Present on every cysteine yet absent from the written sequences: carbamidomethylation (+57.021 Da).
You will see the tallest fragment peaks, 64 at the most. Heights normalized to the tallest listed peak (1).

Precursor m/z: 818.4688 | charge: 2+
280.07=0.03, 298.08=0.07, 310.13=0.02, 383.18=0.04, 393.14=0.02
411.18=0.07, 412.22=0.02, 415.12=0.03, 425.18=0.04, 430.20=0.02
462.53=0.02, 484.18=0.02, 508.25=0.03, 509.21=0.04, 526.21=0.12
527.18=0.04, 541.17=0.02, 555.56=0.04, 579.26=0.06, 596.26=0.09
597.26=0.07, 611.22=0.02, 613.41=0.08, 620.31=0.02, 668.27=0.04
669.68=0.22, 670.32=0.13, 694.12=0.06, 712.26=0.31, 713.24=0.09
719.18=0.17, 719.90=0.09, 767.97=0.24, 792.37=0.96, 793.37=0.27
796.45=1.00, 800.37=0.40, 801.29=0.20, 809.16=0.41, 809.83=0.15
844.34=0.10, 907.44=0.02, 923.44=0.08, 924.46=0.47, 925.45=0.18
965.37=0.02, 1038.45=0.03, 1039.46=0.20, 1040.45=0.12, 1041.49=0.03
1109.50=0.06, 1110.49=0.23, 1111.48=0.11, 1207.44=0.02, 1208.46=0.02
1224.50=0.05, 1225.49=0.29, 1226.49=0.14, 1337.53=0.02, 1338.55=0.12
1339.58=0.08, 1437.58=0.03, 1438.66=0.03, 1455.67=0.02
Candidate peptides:
#1 TPVIDADK(+4)PVSSQLR(+6), 99%
PTMs: a SILAC label on K8 and a heavy SILAC label on R15
Chemical formula: C64[13C]6H116[2H]4N20O24
Theoretical neutral mass: 1634.9237 Da
Mass error: -0.4 ppm
Share of listed intensity explained: 68%
Bond coverage: 10 of 14
Organism: Homo sapiens
Precursor neutral mass: 1634.923 Da
Stretches of unproven order: P2-V3, P9-V10, S12-L14
Peaks accounted for: 509.21 is y4, 596.26 is y5, 792.37 is y7, 924.46 is y8, 1039.46 is y9, 1110.49 is y10, 1225.49 is y11, 613.41 is y11++, 1338.55 is y12, 669.68 is y12++, 767.97 is y14++, 298.08 is b3, 411.18 is b4, 526.21 is b5, 597.26 is b6, 712.26 is b7, 844.34 is b8, 1455.67 is b14, 907.44 is y8-NH3, 1208.46 is y11-NH3, 280.07 is b3-H2O, 393.14 is b4-H2O, 508.25 is b5-H2O, 694.12 is b7-H2O, 923.44 is b9-H2O, 1109.50 is b11-H2O, 383.18 is a4, 719.18 is y13++ or b14-H2O++, 809.16 is precursor-H2O++, 412.22 is b4 iso1, 527.18 is b5 iso1, 713.24 is b7 iso1, 793.37 is y7 iso1, 925.45 is y8 iso1, 1111.48 is y10 iso1, 1226.49 is y11 iso1, 1339.58 is y12 iso1

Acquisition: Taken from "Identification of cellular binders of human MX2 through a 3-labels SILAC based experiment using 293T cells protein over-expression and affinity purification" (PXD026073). Sample: Homo sapiens. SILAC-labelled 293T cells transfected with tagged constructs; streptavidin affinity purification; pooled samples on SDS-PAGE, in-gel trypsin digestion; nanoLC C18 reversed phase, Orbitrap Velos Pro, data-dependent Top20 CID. Recorded for this sample: strain: 293T; material: cell lysate; extract: streptavidin affinity purification. Peptides were produced with trypsin as the protease. Mass spectrometer: LTQ Orbitrap Velos. The fragment scans are low resolution (about ±0.5 m/z).